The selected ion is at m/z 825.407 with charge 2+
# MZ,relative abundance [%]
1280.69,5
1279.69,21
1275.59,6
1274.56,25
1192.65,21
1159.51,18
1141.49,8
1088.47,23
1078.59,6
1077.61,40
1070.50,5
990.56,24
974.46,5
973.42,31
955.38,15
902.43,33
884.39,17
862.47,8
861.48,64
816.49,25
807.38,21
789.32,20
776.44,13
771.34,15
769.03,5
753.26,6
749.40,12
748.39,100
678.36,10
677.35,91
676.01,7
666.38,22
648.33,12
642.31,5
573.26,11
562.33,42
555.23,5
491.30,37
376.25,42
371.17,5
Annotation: 376.25 (y1), 491.30 (y2), 562.33 (y3), 677.35 (y4), 748.39 (y5), 861.48 (y6), 990.56 (y7), 1077.61 (y8), 1192.65 (y9), 1279.69 (y10), 676.01 (y11++), 769.03 (y13++), 371.17 (b4), 573.26 (b6), 789.32 (b8), 902.43 (b9), 973.42 (b10), 1088.47 (b11), 1159.51 (b12), 1274.56 (b13), 555.23 (b6-H2O), 642.31 (b7-H2O), 771.34 (b8-H2O), 884.39 (b9-H2O), 955.38 (b10-H2O), 1070.50 (b11-H2O), 1141.49 (b12-H2O), 816.49 (precursor-H2O++), 678.36 (y4 13C), 749.40 (y5 13C), 862.47 (y6 13C), 974.46 (b10 13C), 1078.59 (y8 13C), 1275.59 (b13 13C), 1280.69 (y10 13C)
Proposed peptide: LGEASDSELADADK(tmt)
Certainty: 0.99
Modifications: a TMT 6/10/11-plex tag on K14; Bonds covered: 12 of 13; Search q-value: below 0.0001; Species: Homo sapiens; Order not fixed by the main ion series: G2-E3

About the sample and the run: The sample under study is from Homo sapiens. The sample: strain: SH-SY5Y; material: cell lysate; extract: streptavidin enrichment of probe-labelled proteins. Enzyme: trypsin. Recorded with CID fragmentation (instrument: Orbitrap Fusion Lumos). MS2 resolution: low (0.5 m/z tolerance).